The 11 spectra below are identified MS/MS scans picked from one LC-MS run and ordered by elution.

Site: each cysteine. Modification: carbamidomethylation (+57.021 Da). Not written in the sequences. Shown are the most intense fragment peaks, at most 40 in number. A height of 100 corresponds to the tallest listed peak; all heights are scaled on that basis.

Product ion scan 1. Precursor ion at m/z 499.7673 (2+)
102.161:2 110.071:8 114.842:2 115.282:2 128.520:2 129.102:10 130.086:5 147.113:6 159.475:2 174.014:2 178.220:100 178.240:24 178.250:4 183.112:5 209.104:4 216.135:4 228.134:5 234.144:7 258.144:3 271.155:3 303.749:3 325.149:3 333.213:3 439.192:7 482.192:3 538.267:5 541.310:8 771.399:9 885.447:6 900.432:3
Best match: LNTEHAVSK
Estimated probability: 99%
Calculated mass: 997.5193 Da
Cleavages seen: 6 of 8
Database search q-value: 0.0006
Stretches of unproven order: T3-E4, H5-A6
Ion assignments:
102.161 2 unknown
110.071 8 imm. H
114.842 2 unknown
115.282 2 unknown
128.520 2 unknown
129.102 10 y1-H2O
130.086 5 y1-NH3
147.113 6 y1
159.475 2 unknown
174.014 2 unknown
178.220 100 unknown
178.240 24 unknown
178.250 4 unknown
183.112 5 unknown
209.104 4 unknown
216.135 4 y2-H2O
228.134 5 b2
234.144 7 y2
258.144 3 internal AVS
271.155 3 y5++
303.749 3 unknown
325.149 3 b6-NH3++
333.213 3 y3
439.192 7 internal TEHA
482.192 3 unknown
538.267 5 unknown
541.310 8 y5
771.399 9 y7
885.447 6 y8
900.432 3 unknown

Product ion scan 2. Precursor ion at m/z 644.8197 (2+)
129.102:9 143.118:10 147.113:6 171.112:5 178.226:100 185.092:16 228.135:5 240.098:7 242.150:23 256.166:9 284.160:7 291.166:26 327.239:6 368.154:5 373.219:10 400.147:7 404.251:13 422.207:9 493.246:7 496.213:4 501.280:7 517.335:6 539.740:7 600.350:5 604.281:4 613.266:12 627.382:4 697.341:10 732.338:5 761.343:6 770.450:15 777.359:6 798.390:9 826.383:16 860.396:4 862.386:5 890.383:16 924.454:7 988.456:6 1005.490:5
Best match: [Acetyl]-AAVQQQQAM[Oxidation]QK
Estimated probability: 99%
Calculated mass: 1287.6241 Da
Cleavages seen: 5 of 10
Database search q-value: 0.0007
Stretches of unproven order: A1-A2, M9-Q10
Ion assignments:
129.102 9 y1-H2O
143.118 10 unknown
147.113 6 y1
171.112 5 unknown
178.226 100 unknown
185.092 16 b2
228.135 5 unknown
240.098 7 unknown
242.150 23 unknown
256.166 9 a3
284.160 7 b3
291.166 26 unknown
327.239 6 unknown
368.154 5 unknown
373.219 10 unknown
400.147 7 unknown
404.251 13 unknown
422.207 9 y3
493.246 7 y4
496.213 4 unknown
501.280 7 unknown
517.335 6 unknown
539.740 7 unknown
600.350 5 unknown
604.281 4 y5-NH3
613.266 12 unknown
627.382 4 unknown
697.341 10 unknown
732.338 5 y6-NH3
761.343 6 unknown
770.450 15 unknown
777.359 6 unknown
798.390 9 unknown
826.383 16 unknown
860.396 4 y7-NH3
862.386 5 unknown
890.383 16 unknown
924.454 7 unknown
988.456 6 y8-NH3
1005.490 5 unknown

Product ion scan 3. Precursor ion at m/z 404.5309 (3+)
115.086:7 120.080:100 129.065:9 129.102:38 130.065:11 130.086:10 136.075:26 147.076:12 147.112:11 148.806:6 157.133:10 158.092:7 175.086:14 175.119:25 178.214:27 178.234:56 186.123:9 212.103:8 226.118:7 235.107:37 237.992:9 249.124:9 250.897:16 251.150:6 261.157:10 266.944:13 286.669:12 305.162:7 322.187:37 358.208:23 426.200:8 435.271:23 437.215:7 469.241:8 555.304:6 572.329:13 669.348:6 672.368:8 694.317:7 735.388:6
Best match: SSQSSYHLFR
Estimated probability: 99%
Calculated mass: 1210.5731 Da
Cleavages seen: 5 of 9
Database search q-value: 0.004
Stretches of unproven order: S1-S5
Ion assignments:
115.086 7 unknown
120.080 100 imm. F
129.065 9 unknown
129.102 38 unknown
130.065 11 unknown
130.086 10 unknown
136.075 26 imm. Y
147.076 12 a2
147.112 11 unknown
148.806 6 unknown
157.133 10 unknown
158.092 7 y1-NH3
175.086 14 unknown
175.119 25 y1
178.214 27 unknown
178.234 56 unknown
186.123 9 unknown
212.103 8 unknown
226.118 7 unknown
235.107 37 unknown
237.992 9 unknown
249.124 9 unknown
250.897 16 unknown
251.150 6 internal HL
261.157 10 unknown
266.944 13 unknown
286.669 12 y4++
305.162 7 y2-NH3
322.187 37 y2
358.208 23 unknown
426.200 8 unknown
435.271 23 y3
437.215 7 unknown
469.241 8 unknown
555.304 6 y4-NH3
572.329 13 y4
669.348 6 unknown
672.368 8 unknown
694.317 7 unknown
735.388 6 y5

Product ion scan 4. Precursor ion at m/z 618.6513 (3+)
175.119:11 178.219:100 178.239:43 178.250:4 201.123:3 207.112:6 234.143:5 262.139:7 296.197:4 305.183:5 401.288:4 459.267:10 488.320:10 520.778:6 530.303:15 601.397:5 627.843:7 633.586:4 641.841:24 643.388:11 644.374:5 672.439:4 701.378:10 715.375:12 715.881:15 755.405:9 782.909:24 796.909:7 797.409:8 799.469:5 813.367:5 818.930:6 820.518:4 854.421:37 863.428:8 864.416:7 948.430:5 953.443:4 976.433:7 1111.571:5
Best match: LREQVEERLEFYDK
Estimated probability: 90%
Calculated mass: 1852.9319 Da
Cleavages seen: 6 of 13
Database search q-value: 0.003
Stretches of unproven order: L1-E6, E7-R8, L9-E10
Ion assignments:
175.119 11 unknown
178.219 100 unknown
178.239 43 unknown
178.250 4 unknown
201.123 3 unknown
207.112 6 unknown
234.143 5 unknown
262.139 7 y2
296.197 4 unknown
305.183 5 unknown
401.288 4 unknown
459.267 10 unknown
488.320 10 unknown
520.778 6 b8++
530.303 15 unknown
601.397 5 unknown
627.843 7 unknown
633.586 4 unknown
641.841 24 b10++
643.388 11 unknown
644.374 5 unknown
672.439 4 unknown
701.378 10 unknown
715.375 12 b11++
715.881 15 b11++ iso1
755.405 9 b6
782.909 24 unknown
796.909 7 b12++
797.409 8 b12++ iso1
799.469 5 unknown
813.367 5 unknown
818.930 6 unknown
820.518 4 unknown
854.421 37 b13++
863.428 8 unknown
864.416 7 unknown
948.430 5 unknown
953.443 4 unknown
976.433 7 unknown
1111.571 5 unknown

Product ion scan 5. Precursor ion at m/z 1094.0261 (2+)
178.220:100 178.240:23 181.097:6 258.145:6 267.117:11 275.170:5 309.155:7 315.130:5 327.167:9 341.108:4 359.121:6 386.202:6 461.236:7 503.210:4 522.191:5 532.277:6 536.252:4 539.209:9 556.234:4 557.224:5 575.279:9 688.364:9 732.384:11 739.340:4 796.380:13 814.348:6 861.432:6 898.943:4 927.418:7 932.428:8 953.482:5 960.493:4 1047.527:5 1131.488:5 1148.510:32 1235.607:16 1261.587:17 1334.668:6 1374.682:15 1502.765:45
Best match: EDNPTQPAVSTSVESIQEQK
Estimated probability: 99%
Calculated mass: 2186.0339 Da
Cleavages seen: 11 of 19
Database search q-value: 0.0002
Stretches of unproven order: E1-N3, P4-T5, P7-A8, S10-T11, S15-I16, Q17-E18, Q19-K20
Ion assignments:
178.220 100 unknown
178.240 23 unknown
181.097 6 unknown
258.145 6 y2-NH3
267.117 11 unknown
275.170 5 y2
309.155 7 internal PTQ-H2O
315.130 5 unknown
327.167 9 internal PTQ
341.108 4 b3-H2O
359.121 6 b3
386.202 6 y3-H2O
461.236 7 unknown
503.210 4 unknown
522.191 5 unknown
532.277 6 y4
536.252 4 unknown
539.209 9 b5-H2O
556.234 4 unknown
557.224 5 b5
575.279 9 unknown
688.364 9 unknown
732.384 11 y6
739.340 4 unknown
796.380 13 unknown
814.348 6 unknown
861.432 6 y7
898.943 4 unknown
927.418 7 unknown
932.428 8 unknown
953.482 5 unknown
960.493 4 y8
1047.527 5 y9
1131.488 5 unknown
1148.510 32 unknown
1235.607 16 y11
1261.587 17 unknown
1334.668 6 y12
1374.682 15 unknown
1502.765 45 y14

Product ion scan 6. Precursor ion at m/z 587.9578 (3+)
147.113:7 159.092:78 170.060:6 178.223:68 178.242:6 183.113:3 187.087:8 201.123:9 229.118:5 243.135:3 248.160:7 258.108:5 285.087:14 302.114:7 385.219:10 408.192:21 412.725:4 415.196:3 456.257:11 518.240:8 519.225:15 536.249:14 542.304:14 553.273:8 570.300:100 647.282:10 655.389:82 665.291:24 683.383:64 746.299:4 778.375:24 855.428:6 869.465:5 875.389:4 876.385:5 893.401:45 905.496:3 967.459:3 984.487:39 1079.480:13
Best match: RVEANIWDLEQCTK
Estimated probability: 99%
Calculated mass: 1760.8516 Da
Cleavages seen: 11 of 13
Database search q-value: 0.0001
Stretches of unproven order: R1-E3
Ion assignments:
147.113 7 y1
159.092 78 imm. W
170.060 6 unknown
178.223 68 unknown
178.242 6 unknown
183.113 3 unknown
187.087 8 unknown
201.123 9 internal VE-CO
229.118 5 internal VE
243.135 3 internal LE
248.160 7 y2
258.108 5 internal EQ
285.087 14 unknown
302.114 7 internal WD
385.219 10 b3
408.192 21 y3
412.725 4 unknown
415.196 3 internal IWD
456.257 11 b4
518.240 8 y4-H2O
519.225 15 y4-NH3
536.249 14 y4
542.304 14 a5
553.273 8 b5-NH3
570.300 100 b5
647.282 10 y5-H2O
655.389 82 a6
665.291 24 y5
683.383 64 b6
746.299 4 unknown
778.375 24 y6
855.428 6 unknown
869.465 5 b7
875.389 4 y7-H2O
876.385 5 unknown
893.401 45 y7
905.496 3 unknown
967.459 3 b8-NH3
984.487 39 b8
1079.480 13 y8

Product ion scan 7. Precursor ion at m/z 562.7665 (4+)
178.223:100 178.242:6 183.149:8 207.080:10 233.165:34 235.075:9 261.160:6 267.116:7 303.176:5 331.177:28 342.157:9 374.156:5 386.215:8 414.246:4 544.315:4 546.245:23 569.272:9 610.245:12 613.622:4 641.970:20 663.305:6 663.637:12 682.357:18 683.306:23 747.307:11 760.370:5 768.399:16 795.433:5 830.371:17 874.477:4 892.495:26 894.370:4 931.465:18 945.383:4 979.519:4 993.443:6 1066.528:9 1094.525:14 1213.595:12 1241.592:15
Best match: FLSGLRPQEYYFHCM[Oxidation]AGR
Estimated probability: 90%
Calculated mass: 2247.0354 Da
Cleavages seen: 5 of 17
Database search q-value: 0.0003
Stretches of unproven order: F1-L2, S3-Y11, C14-M15, A16-R18
Ion assignments:
178.223 100 unknown
178.242 6 unknown
183.149 8 unknown
207.080 10 unknown
233.165 34 a2
235.075 9 unknown
261.160 6 b2
267.116 7 unknown
303.176 5 y3
331.177 28 unknown
342.157 9 y6-CH4SO++
374.156 5 y6++
386.215 8 y4-CH4SO
414.246 4 unknown
544.315 4 unknown
546.245 23 y5-CH4SO
569.272 9 unknown
610.245 12 y5
613.622 4 unknown
641.970 20 unknown
663.305 6 y16+++
663.637 12 y16+++ iso1
682.357 18 unknown
683.306 23 y6-CH4SO
747.307 11 y6
760.370 5 unknown
768.399 16 unknown
795.433 5 unknown
830.371 17 y7-CH4SO
874.477 4 unknown
892.495 26 unknown
894.370 4 y7
931.465 18 unknown
945.383 4 unknown
979.519 4 unknown
993.443 6 y8-CH4SO
1066.528 9 unknown
1094.525 14 unknown
1213.595 12 unknown
1241.592 15 unknown

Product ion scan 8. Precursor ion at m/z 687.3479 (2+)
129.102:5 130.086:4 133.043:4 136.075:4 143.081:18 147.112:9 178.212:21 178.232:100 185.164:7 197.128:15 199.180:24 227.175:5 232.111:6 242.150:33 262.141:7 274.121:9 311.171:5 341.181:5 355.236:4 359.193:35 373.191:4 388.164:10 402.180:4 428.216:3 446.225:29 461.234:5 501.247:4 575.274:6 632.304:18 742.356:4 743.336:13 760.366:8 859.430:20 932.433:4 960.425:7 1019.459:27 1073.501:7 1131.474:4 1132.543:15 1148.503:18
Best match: AAVLCVQWSPDK
Estimated probability: 99%
Calculated mass: 1372.6809 Da
Cleavages seen: 10 of 11
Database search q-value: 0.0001
Stretches of unproven order: none
Ion assignments:
129.102 5 y1-H2O
130.086 4 y1-NH3
133.043 4 imm. C(cam)
136.075 4 unknown
143.081 18 b2
147.112 9 y1
178.212 21 unknown
178.232 100 unknown
185.164 7 unknown
197.128 15 unknown
199.180 24 unknown
227.175 5 unknown
232.111 6 unknown
242.150 33 b3
262.141 7 y2
274.121 9 internal LC
311.171 5 unknown
341.181 5 y3-H2O
355.236 4 b4
359.193 35 y3
373.191 4 internal VLC
388.164 10 internal CVQ
402.180 4 internal QWS
428.216 3 y4-H2O
446.225 29 y4
461.234 5 unknown
501.247 4 internal LCVQ
575.274 6 unknown
632.304 18 y5
742.356 4 y6-H2O
743.336 13 y6-NH3
760.366 8 y6
859.430 20 y7
932.433 4 unknown
960.425 7 unknown
1019.459 27 y8
1073.501 7 unknown
1131.474 4 unknown
1132.543 15 y9
1148.503 18 unknown

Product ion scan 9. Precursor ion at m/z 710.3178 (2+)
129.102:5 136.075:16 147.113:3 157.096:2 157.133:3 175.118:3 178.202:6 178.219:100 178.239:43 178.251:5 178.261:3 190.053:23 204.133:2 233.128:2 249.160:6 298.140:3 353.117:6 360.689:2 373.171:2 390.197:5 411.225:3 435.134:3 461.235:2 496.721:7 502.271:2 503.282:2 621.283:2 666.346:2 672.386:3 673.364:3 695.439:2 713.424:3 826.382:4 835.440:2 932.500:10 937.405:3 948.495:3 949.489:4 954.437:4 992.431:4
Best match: [Acetyl]-M[Oxidation]YLQCYINEK
Estimated probability: 99%
Calculated mass: 1418.6210 Da
Cleavages seen: 8 of 9
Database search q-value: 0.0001
Stretches of unproven order: N8-E9
Ion assignments:
129.102 5 y1-H2O
136.075 16 imm. Y
147.113 3 y1
157.096 2 unknown
157.133 3 unknown
175.118 3 unknown
178.202 6 unknown
178.219 100 unknown
178.239 43 unknown
178.251 5 unknown
178.261 3 unknown
190.053 23 b1
204.133 2 unknown
233.128 2 unknown
249.160 6 unknown
298.140 3 unknown
353.117 6 b2
360.689 2 unknown
373.171 2 y3-NH3
390.197 5 y3
411.225 3 unknown
435.134 3 unknown
461.235 2 unknown
496.721 7 unknown
502.271 2 unknown
503.282 2 y4
621.283 2 unknown
666.346 2 y5
672.386 3 unknown
673.364 3 unknown
695.439 2 unknown
713.424 3 unknown
826.382 4 y6
835.440 2 unknown
932.500 10 unknown
937.405 3 y7-NH3
948.495 3 unknown
949.489 4 unknown
954.437 4 y7
992.431 4 unknown

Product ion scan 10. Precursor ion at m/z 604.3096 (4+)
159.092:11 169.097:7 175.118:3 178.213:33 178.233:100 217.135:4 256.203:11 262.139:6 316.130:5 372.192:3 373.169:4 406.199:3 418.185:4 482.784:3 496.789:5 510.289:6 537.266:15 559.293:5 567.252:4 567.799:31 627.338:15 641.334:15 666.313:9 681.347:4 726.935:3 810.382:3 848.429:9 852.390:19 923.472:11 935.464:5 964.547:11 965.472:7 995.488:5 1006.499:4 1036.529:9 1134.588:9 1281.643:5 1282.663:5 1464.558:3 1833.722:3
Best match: KASPALHASGVDFPALWEFQDK
Estimated probability: 90%
Calculated mass: 2413.2066 Da
Cleavages seen: 8 of 21
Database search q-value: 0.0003
Stretches of unproven order: K1-V11, P14-A15, F19-Q20, D21-K22
Ion assignments:
159.092 11 imm. W
169.097 7 unknown
175.118 3 unknown
178.213 33 unknown
178.233 100 unknown
217.135 4 unknown
256.203 11 unknown
262.139 6 y2
316.130 5 unknown
372.192 3 y3-H2O
373.169 4 y3-NH3
406.199 3 unknown
418.185 4 y6-NH3++
482.784 3 unknown
496.789 5 unknown
510.289 6 b11++
537.266 15 y4
559.293 5 b12-NH3++
567.252 4 unknown
567.799 31 b12++
627.338 15 unknown
641.334 15 b13++
666.313 9 y5
681.347 4 b14-NH3++
726.935 3 unknown
810.382 3 unknown
848.429 9 unknown
852.390 19 y6
923.472 11 unknown
935.464 5 unknown
964.547 11 unknown
965.472 7 y7
995.488 5 unknown
1006.499 4 unknown
1036.529 9 unknown
1134.588 9 b12
1281.643 5 b13
1282.663 5 unknown
1464.558 3 unknown
1833.722 3 unknown

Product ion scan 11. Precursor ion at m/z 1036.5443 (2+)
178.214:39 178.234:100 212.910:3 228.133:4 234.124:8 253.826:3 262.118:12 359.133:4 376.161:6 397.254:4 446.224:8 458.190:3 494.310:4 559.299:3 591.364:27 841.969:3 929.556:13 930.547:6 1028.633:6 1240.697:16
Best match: NFNIDDLPDVPAGLPPHLK
Estimated probability: 90%
Calculated mass: 2071.0738 Da
Cleavages seen: 8 of 18
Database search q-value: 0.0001
Stretches of unproven order: N1-F2, I4-L7, P8-D9, P11-L14, H17-K19
Ion assignments:
178.214 39 unknown
178.234 100 unknown
212.910 3 unknown
228.133 4 unknown
234.124 8 a2
253.826 3 unknown
262.118 12 b2
359.133 4 b3-NH3
376.161 6 b3
397.254 4 y3
446.224 8 unknown
458.190 3 internal NIDD
494.310 4 y4
559.299 3 unknown
591.364 27 y5
841.969 3 unknown
929.556 13 y9
930.547 6 unknown
1028.633 6 y10
1240.697 16 y12

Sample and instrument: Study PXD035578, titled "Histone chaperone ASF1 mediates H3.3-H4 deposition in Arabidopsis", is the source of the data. Organism of origin: Arabidopsis thaliana. The sample: strain: Col-0; method: IP-MS, 140 min gradient, Orbitrap. The protein sample was treated with trypsin for digestion. Precursor fragmentation: HCD.